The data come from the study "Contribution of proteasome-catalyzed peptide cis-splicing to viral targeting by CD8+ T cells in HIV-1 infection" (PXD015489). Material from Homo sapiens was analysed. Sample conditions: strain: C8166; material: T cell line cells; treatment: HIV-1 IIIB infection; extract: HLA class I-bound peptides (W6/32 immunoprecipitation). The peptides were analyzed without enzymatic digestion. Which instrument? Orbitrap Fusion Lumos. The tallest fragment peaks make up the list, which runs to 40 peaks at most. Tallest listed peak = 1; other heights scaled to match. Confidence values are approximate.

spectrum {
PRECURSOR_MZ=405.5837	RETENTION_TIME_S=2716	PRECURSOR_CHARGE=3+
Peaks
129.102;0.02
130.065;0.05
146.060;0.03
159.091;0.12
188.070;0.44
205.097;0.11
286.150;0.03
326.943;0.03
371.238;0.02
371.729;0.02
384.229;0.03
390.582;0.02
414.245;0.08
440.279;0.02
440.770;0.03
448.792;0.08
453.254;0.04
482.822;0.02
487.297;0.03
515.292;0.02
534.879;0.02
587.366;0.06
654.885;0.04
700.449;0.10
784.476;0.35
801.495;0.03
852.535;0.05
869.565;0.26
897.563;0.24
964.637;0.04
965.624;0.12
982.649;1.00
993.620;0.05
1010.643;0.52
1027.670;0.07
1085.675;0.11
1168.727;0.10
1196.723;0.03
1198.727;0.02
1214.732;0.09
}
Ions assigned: 205.10 (y1); 587.37 (y4); 700.45 (y5); 801.50 (y6); 286.15 (b2); 414.25 (b3); 515.29 (b4); 784.48 (b6); 897.56 (b7); 1010.64 (b8); 384.23 (b6-NH3 2+); 440.28 (b7-H2O 2+); 440.77 (b7-NH3 2+); 993.62 (b8-NH3); 487.30 (a4); 869.57 (a7); 982.65 (a8); 1214.73 (p); 371.24 (int. TLR); 159.09 (W immonium)
Proposed peptide: REKTLRLLW - high
Modified residues: none
Chemical formula: C56H95N17O13
Calculated monoisotopic mass: 1213.7295 Da
Mass error: -0.2 ppm
Explained intensity: 70%